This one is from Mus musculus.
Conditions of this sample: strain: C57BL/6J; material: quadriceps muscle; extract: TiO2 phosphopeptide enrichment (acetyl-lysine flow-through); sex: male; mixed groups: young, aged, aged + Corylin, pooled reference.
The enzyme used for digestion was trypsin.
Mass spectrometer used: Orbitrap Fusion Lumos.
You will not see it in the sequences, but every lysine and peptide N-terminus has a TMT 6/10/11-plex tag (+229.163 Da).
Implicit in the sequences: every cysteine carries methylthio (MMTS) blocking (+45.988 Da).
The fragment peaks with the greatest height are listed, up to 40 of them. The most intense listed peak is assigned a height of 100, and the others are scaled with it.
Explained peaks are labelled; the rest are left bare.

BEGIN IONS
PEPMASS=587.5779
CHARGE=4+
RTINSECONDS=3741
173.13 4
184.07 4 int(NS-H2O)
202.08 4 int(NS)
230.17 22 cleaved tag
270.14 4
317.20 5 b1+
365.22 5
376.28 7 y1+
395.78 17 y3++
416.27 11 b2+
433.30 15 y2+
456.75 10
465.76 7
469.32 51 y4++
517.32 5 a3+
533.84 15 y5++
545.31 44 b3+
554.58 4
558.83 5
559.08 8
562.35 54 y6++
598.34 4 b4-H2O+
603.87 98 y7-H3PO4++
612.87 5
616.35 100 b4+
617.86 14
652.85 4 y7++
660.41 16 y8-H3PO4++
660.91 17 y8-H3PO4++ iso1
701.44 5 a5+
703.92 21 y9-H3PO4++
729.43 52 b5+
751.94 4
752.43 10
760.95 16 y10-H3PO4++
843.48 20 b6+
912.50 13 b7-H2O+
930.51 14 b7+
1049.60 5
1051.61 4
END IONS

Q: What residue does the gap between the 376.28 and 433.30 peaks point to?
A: The observed gap, 57.02, agrees with the residue mass of glycine (G), 57.02.

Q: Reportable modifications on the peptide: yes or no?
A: Yes, modified as follows: phosphorylation on T9.

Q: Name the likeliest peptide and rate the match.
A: SVEALNSLT[+79.9663]GEFKGK (almost certain, 99%)

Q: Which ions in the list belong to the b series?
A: b1, b2, b3, b4, b5, b6 and b7.

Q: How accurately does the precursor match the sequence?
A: m/z calculated: 587.5774. Resulting error: +0.9 ppm.

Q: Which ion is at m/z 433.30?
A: You are looking at y2+ at m/z 433.30, which corresponds to the last 2 residues (GK), charge 1+.

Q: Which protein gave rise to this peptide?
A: Creatine kinase M-type (Ckm, P07310), residues 158 to 172.